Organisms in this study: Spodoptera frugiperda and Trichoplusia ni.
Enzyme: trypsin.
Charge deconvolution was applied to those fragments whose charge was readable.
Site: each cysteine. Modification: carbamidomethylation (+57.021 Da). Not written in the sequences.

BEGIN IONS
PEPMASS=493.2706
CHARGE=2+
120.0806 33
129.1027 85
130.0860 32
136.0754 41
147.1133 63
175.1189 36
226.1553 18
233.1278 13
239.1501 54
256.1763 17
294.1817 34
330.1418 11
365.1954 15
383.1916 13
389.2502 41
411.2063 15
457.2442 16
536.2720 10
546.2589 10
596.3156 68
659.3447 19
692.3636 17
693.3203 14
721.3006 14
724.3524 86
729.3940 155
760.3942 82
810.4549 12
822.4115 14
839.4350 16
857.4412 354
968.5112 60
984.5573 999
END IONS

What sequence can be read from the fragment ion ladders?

A precursor at m/z 493.2706 with charge 2+ means a neutral mass of 984.527 Da.

y-ion ladder, read starting at the C-terminus, from H2O plus a proton (19.018):
y1 147.1133: +128.0955 = K
y2 294.1817: +147.0684 = F
y3 457.2442: +163.0625 = Y
y5 659.3447: +202.1005 = tentatively T + T
y6 760.3942: +101.0495 = T
y7 857.4412: +97.0470 = P
The last y ion falls 128.09 short of MH+, which corresponds to K

b series (read from the N-terminus; start 1.007, a proton):
b2 226.1553: +225.1480 = tentatively K + P, order unknown
b ion 692.3636: +466.2083 = a gap of unknown composition
b ion 839.4350: +147.0714 = F
Going from the last b ion to the whole peptide (MH+ minus water): 128.09 = K

Together the steps give KPT[202.1005]YFK, with each open stretch written as its mass.

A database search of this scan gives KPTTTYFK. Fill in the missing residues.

The gap of 202.1005 is TT, calculated 202.095.
Total: 984.528 Da calculated, 984.527 Da from the precursor.

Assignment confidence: 99%
Fragment annotation:
* 120.08 = F immonium
* 129.10 = y1-H2O+
* 130.09 = y1-NH3+
* 136.08 = Y immonium
* 147.11 = y1+
* 226.16 = b2+
* 294.18 = y2+
* 457.24 = y3+
* 659.34 = y5+
* 692.36 = b6+
* 760.39 = y6+
* 822.41 = b7-NH3+
* 839.44 = b7+
* 857.44 = y7+